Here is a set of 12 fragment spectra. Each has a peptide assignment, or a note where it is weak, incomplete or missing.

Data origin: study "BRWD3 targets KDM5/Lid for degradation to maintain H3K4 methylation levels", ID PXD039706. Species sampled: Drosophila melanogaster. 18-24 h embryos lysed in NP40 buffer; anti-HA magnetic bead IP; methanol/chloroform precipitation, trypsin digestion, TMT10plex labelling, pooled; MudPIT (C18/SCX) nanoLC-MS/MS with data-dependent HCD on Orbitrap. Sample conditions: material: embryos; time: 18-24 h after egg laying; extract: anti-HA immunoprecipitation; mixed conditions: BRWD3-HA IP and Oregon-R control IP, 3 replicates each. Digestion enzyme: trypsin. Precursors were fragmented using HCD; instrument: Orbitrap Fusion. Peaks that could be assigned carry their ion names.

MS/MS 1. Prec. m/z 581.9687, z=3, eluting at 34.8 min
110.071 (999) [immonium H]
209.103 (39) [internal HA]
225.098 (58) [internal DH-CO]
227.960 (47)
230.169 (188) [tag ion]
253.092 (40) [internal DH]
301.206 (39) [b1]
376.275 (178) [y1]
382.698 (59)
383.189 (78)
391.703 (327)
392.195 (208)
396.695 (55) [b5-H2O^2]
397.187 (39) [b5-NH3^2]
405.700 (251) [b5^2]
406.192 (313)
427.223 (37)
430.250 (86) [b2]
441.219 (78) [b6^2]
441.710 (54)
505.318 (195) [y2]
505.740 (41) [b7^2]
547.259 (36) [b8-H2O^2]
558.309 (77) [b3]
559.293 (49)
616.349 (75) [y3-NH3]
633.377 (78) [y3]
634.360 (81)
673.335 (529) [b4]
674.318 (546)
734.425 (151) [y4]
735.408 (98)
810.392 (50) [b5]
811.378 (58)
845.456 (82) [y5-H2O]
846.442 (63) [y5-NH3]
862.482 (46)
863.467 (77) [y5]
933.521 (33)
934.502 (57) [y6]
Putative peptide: (+229.16)-AEQDHAQ(+0.98)TQEK(+229.16)
Confidence: 0.60
Other possibilities: (+229.16)-AEQ(+0.98)DHAQTQEK(+229.16) (confidence 0.25); (+229.16)-AEQDHAQTQ(+0.98)EK(+229.16) (confidence 0.10)

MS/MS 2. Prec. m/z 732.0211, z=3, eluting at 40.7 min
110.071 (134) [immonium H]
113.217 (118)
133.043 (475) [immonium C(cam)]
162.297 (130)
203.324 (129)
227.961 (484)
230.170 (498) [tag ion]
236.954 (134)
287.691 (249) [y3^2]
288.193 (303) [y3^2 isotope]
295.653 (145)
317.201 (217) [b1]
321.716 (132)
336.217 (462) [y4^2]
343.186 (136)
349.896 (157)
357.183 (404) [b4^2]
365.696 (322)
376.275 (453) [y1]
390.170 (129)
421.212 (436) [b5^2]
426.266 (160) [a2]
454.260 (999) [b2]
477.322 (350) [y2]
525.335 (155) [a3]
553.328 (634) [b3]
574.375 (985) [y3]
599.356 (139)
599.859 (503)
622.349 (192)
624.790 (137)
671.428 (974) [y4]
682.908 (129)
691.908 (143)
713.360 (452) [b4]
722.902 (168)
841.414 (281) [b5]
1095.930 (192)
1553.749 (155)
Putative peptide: (+229.16)-SHVC(+57.02)QYNEDC(+57.02)PPTK(+229.16) picked at isotope +1
Confidence: 0.98
Theoretical neutral mass: 2192.0396 Da | From protein: Dumpy, isoform Q (dpy, M9PB30)

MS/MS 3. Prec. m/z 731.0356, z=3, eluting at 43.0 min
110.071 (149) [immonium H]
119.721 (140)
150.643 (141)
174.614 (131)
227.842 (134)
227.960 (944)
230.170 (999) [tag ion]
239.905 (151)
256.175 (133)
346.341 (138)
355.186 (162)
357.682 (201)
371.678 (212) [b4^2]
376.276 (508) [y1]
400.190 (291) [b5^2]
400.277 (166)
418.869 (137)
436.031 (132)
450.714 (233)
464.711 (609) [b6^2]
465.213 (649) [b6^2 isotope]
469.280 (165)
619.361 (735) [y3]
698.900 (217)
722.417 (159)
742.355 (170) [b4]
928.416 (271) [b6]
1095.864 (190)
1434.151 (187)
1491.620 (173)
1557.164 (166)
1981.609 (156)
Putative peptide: (+229.16)-THNC(+57.02)GELTSNDINEK(+229.16) picked at isotope +1
Confidence: 0.85
Theoretical neutral mass: 2189.0788 Da | From protein: Aspartyl-tRNA synthetase, mitochondrial, isoform D (AspRS-m, M9PDL2)

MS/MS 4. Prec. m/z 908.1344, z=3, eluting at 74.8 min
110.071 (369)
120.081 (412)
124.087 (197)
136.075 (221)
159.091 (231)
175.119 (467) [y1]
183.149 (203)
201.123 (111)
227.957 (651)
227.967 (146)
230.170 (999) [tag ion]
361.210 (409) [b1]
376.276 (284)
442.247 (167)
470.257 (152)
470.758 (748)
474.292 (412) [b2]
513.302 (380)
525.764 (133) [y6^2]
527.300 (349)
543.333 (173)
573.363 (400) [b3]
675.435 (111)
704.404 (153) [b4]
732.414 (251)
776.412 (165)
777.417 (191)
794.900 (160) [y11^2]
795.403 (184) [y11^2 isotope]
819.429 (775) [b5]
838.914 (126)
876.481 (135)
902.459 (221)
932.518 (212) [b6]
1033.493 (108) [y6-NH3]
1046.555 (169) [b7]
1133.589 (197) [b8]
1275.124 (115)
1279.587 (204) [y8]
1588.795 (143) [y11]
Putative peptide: (+229.16)-MLVMDLNSPIVNDEC(+57.02)K(+229.16)NDR picked at isotope +1
Confidence: 0.99
Theoretical neutral mass: 2720.3701 Da | From protein: Innexin inx2 (Inx2, Q9V427)

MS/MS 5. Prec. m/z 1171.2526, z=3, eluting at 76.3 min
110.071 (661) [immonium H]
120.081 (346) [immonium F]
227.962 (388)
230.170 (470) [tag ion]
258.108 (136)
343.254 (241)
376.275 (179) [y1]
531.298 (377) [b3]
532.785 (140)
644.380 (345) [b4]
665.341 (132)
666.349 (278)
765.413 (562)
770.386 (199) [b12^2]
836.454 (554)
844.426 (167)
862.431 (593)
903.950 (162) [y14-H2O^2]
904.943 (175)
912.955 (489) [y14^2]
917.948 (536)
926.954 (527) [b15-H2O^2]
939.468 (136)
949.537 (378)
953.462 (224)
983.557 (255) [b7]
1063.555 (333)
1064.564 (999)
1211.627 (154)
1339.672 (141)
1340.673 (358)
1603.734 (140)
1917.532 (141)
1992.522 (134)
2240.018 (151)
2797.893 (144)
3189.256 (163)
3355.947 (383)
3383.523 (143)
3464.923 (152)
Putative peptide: (+229.16)-ATELPLEC(+57.02)TTHGFSPVDLSNYTQQESK(+229.16) picked at isotope +1
Confidence: 0.55

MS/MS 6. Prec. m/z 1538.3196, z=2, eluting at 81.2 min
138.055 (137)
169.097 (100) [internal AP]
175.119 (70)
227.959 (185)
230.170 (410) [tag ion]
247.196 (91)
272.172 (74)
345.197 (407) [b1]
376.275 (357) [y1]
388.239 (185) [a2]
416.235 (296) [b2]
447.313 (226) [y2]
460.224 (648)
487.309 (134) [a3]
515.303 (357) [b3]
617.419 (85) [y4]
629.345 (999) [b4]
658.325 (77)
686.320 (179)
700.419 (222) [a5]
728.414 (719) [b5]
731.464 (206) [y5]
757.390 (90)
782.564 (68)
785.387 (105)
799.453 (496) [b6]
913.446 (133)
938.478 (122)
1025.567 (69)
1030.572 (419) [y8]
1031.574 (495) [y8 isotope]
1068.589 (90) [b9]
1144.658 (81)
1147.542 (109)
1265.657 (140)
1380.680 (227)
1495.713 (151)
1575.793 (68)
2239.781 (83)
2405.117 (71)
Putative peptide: (+229.16)-DAVNVAPATPSFSWEQLPSDNGLAK(+229.16) picked at isotope +3
Confidence: 0.90
Theoretical neutral mass: 3071.5970 Da

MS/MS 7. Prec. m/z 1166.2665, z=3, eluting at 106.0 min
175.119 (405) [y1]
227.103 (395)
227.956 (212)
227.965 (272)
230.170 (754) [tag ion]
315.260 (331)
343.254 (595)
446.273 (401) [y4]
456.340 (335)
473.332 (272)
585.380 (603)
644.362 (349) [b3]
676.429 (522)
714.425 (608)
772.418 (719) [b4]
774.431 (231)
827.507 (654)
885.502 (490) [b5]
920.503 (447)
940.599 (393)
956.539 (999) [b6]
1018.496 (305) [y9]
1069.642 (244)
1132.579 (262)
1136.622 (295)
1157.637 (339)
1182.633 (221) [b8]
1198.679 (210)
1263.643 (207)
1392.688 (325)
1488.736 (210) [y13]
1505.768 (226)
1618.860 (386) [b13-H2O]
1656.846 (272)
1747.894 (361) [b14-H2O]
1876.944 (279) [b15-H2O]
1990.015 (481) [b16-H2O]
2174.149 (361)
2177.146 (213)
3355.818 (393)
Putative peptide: (+229.16)-DWIQLAPEIGINGEEIDEIINQNTDSIAR picked at isotope +1
Confidence: 0.80
Other possibilities: (+229.16)-DWIQLAPEIGIN(+0.98)GEEIDEIINQNTDSIAR (confidence 0.05)
From protein: Ankyrin 2, isoform U (Ank2, M9MRX4)

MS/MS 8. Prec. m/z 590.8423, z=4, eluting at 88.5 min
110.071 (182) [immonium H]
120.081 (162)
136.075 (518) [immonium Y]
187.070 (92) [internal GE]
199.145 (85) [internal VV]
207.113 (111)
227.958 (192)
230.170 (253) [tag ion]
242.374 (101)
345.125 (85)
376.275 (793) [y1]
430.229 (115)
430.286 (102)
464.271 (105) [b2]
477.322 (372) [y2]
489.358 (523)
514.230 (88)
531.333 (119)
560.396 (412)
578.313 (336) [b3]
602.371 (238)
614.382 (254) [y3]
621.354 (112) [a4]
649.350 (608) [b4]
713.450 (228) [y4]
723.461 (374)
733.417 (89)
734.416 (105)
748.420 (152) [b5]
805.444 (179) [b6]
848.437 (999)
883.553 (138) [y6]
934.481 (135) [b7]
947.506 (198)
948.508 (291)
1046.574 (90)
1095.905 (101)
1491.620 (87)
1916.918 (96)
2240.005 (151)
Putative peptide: (+229.16)-AYNAVGEAITSAVAVVHTK(+229.16) picked at isotope +1
Confidence: 0.99
Theoretical neutral mass: 2358.3313 Da | From protein: Titin (sls, Q9I7U4)

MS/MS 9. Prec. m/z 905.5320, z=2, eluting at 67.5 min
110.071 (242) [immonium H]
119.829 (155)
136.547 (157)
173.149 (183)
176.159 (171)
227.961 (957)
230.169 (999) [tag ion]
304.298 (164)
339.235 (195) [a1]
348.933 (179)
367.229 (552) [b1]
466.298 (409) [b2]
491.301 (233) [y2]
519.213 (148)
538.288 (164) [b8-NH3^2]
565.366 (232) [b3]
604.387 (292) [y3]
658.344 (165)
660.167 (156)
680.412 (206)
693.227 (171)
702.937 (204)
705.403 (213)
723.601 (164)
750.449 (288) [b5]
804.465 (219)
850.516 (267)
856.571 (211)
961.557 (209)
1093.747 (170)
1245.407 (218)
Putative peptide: (+229.16)-HVVNAVNEILK(+229.16)D picked at isotope +1
Confidence: 0.70
Other possibilities: (+229.16)-HVVNAVN(+0.98)EILK(+229.16)D (confidence 0.20)
From protein: transketolase (Tkt, Q9VHN7)

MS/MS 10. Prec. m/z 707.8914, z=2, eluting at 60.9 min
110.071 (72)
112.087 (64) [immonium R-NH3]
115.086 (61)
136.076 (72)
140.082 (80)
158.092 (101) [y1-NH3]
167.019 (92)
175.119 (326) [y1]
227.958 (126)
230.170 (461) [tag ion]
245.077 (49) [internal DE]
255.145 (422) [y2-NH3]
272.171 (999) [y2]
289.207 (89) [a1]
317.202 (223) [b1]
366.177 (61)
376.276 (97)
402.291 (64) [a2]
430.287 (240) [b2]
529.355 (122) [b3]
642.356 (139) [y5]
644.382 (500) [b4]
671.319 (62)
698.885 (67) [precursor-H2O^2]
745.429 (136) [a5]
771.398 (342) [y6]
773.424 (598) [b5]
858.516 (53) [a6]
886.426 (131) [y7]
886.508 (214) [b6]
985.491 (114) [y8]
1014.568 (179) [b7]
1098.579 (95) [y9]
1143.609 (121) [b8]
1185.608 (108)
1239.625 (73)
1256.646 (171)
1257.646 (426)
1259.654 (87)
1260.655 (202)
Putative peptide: (+229.16)-SLVDELQEPR
Confidence: 0.99
Theoretical neutral mass: 1413.7666 Da | From protein: Heat shock protein 26 (Hsp26, P02517)

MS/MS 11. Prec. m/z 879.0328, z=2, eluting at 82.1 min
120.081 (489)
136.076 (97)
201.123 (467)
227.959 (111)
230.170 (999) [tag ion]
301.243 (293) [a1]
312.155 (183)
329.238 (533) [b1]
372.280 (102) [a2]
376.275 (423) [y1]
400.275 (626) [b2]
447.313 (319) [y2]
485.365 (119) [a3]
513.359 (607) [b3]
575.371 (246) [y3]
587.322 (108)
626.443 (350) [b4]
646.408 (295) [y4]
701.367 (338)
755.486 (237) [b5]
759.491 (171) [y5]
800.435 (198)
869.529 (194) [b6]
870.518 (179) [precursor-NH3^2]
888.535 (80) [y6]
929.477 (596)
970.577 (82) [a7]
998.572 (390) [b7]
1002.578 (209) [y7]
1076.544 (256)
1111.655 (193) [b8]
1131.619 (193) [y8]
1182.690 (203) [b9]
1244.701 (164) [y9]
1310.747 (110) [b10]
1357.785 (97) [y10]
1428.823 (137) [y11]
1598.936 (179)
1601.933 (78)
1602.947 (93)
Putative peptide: (+229.16)-VALLENQ(+0.98)LAQAK(+229.16)
Confidence: 0.98
Theoretical neutral mass: 1756.0500 Da

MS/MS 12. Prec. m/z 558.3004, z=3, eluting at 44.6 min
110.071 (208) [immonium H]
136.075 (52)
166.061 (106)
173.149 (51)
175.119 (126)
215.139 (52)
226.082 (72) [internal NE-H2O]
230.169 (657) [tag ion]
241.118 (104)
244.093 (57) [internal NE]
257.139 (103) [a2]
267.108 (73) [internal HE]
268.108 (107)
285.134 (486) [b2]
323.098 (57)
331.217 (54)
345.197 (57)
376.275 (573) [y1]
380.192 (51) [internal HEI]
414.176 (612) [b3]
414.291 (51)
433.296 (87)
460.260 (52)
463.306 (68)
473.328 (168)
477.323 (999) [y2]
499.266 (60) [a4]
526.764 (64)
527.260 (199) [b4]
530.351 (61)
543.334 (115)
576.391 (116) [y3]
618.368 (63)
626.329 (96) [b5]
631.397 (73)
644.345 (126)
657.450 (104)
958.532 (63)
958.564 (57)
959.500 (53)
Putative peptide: FHEIVNENNVTK(+229.16)
Confidence: 0.99
Theoretical neutral mass: 1671.8783 Da | From protein: Ribosomal L1 domain-containing protein CG13096 (CG13096, Q9VLK2)